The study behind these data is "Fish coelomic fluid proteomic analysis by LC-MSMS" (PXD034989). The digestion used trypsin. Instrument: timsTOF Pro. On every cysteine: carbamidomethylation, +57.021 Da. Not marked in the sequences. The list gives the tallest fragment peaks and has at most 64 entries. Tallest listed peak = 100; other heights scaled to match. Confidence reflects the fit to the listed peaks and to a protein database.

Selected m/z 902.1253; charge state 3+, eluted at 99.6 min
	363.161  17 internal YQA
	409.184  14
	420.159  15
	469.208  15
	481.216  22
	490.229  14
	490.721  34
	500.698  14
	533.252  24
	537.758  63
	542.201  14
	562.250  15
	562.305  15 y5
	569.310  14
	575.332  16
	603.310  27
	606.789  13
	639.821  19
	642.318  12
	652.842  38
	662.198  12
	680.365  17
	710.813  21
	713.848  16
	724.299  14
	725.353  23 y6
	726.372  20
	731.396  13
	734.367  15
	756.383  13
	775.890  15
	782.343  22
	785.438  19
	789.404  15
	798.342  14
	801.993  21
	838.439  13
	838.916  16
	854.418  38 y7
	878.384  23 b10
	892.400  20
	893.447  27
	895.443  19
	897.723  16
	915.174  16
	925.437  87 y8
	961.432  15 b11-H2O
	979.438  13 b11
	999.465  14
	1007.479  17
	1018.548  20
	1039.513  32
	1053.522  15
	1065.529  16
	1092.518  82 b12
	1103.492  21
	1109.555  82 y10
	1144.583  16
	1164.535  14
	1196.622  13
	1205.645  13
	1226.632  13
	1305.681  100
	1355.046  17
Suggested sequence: VGGGYGSTQATIIVYQAIAEYWASAK
Conf.: high, 90%
Mods: none
Calculated mass: 2703.3544 Da
Mass error: -0.1 ppm
Backbone bonds with an ion: 8 of 25
Protein: Complement C3-like (LOC116042833, A0A8C9WYS2)
Order not shown by the fragments: V1-A10, I13-Q16, A17-I18, W22-K26